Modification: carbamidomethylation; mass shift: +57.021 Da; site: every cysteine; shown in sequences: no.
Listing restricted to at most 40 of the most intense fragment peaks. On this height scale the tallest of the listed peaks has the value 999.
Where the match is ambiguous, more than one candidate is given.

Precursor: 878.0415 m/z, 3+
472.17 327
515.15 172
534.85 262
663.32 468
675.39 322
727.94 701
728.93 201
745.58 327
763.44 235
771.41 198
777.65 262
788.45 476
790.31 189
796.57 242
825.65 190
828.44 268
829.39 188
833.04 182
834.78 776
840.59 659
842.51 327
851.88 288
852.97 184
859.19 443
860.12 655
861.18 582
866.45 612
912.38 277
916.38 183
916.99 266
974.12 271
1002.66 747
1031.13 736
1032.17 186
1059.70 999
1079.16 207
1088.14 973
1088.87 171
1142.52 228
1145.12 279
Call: (ac)-ADDNGGGGDDYVSEAVRPEGDTHTR, probability 0.99
Modifications: acetylation on the N-terminus; Molecular formula: C105H158N34O46; Intensity explained: 49%; Cleavages seen: 10 of 24; Observed mass: 2631.103 Da; Stretches of unproven order: G7-D10, S13-V16, P18-R25
Marked peaks:
472.17 327 unassigned
515.15 172 b5
534.85 262 y9++
663.32 468 unassigned
675.39 322 unassigned
727.94 701 y13++
728.93 201 unassigned
745.58 327 unassigned
763.44 235 unassigned
771.41 198 unassigned
777.65 262 y14++
788.45 476 unassigned
790.31 189 unassigned
796.57 242 unassigned
825.65 190 unassigned
828.44 268 unassigned
829.39 188 unassigned
833.04 182 unassigned
834.78 776 unassigned
840.59 659 y24+++
842.51 327 unassigned
851.88 288 b17-H2O++
852.97 184 unassigned
859.19 443 y15++
860.12 655 unassigned
861.18 582 unassigned
866.45 612 unassigned
912.38 277 y8
916.38 183 b10 or y16++
916.99 266 unassigned
974.12 271 y17++ or b19++
1002.66 747 y18++ or b20++
1031.13 736 y19++
1032.17 186 unassigned
1059.70 999 y20++
1079.16 207 b11 or y21-H2O++
1088.14 973 y21++
1088.87 171 unassigned
1142.52 228 unassigned
1145.12 279 y22++

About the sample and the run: Digestion was done with trypsin. The method of fragmentation was CID. Fragments were measured at unit resolution, so match them within 0.5 m/z.